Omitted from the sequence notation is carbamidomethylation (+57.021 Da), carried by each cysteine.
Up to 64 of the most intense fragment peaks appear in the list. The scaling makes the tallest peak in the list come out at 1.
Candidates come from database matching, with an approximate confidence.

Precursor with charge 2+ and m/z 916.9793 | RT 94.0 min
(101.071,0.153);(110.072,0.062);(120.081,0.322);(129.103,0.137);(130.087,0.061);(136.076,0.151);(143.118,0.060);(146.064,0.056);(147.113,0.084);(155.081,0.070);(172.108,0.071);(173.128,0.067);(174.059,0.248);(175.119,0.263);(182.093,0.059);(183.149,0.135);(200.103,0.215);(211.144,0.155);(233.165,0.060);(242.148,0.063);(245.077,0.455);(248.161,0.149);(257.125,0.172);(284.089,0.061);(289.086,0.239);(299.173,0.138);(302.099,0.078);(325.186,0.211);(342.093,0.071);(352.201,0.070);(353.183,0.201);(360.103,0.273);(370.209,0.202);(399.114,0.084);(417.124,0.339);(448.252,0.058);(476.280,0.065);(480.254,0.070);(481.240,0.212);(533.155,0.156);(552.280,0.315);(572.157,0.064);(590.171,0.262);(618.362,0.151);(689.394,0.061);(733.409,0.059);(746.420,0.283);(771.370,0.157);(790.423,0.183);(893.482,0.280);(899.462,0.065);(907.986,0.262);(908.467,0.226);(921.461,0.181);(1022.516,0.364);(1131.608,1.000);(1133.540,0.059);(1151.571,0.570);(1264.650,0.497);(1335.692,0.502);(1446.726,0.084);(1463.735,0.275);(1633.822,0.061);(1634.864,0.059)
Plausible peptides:
#1 QAGLQALEEFGAGLSSVR (confidence 99%)
Chemical formula: C79H129N23O27 | Monoisotopic mass: 1831.9428 Da | Precursor error: +0.7 ppm | Share of listed intensity explained: 44% | Bond coverage: 12 of 17 | Precursor neutral mass: 1831.944 Da
Labelled peaks:
101.071  a1
120.081  imm F
172.108  a2
175.119  y1
182.093  b2-H2O
200.103  b2
242.148  internal LQ
257.125  b3
299.173  internal GLQ
352.201  b4-H2O
353.183  b4-NH3
370.209  b4
448.252  y4
480.254  b5-H2O
481.240  b5-NH3
552.280  b6-NH3
618.362  y6
689.394  y7
746.420  y8
893.482  y9
908.467  prec-NH3(2+)
1151.571  y11
1264.650  y12
1335.692  y13
1446.726  y14-NH3

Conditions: Sample source (organism): Homo sapiens. The fragments were produced by HCD.